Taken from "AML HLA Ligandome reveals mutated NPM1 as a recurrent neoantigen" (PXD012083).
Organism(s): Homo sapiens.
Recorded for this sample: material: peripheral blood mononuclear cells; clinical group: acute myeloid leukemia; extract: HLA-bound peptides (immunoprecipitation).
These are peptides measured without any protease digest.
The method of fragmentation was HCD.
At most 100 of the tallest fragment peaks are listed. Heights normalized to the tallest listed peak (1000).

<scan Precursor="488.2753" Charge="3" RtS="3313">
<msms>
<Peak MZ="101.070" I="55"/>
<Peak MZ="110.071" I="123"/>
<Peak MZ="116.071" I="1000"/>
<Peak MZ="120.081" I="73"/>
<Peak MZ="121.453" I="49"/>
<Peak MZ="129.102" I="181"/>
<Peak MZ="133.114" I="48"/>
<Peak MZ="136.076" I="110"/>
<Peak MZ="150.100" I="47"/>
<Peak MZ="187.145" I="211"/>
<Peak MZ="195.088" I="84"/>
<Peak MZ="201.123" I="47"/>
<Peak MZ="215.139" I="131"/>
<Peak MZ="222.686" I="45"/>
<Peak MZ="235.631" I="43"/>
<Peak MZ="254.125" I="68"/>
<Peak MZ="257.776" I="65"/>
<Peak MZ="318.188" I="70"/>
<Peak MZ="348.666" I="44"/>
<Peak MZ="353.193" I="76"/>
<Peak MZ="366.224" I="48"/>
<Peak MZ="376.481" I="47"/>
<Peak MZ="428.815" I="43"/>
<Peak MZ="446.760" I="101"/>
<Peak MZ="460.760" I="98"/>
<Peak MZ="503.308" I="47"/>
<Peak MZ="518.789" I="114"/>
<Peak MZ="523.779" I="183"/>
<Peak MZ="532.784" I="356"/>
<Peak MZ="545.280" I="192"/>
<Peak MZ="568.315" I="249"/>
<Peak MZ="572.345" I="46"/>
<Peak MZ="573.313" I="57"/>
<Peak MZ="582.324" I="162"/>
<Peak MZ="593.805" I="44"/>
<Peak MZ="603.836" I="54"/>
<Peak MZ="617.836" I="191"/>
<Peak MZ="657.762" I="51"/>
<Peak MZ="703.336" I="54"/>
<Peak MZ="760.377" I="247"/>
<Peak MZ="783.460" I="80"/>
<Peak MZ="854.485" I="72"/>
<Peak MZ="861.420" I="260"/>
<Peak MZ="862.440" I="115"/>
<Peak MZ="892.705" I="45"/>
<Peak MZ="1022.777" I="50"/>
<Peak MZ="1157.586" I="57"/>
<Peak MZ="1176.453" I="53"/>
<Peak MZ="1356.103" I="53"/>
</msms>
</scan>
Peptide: NRVGKVEHGSVALP
Estimated probability: 99%
Alternatives: none
Modified residues: none | Theoretical neutral mass: 1461.8052 Da | Explained intensity: 45% | Species: Homo sapiens | Precursor neutral mass: 1461.804 Da | Order not shown by the fragments: N1-G4, K5-E7, G9-S10
Ions assigned: y1 +P at 116.071, y10++ at 518.789, b7 at 783.460, b8++ +H at 460.760, b10++ +GS at 532.784, b11++ +V at 582.324, b12++ +A at 617.836, b2-NH3 at 254.125, b3-NH3 at 353.193, b10-H2O++ at 523.779, b11-H2O++ at 573.313, internal HG at 195.088, immonium H at 110.071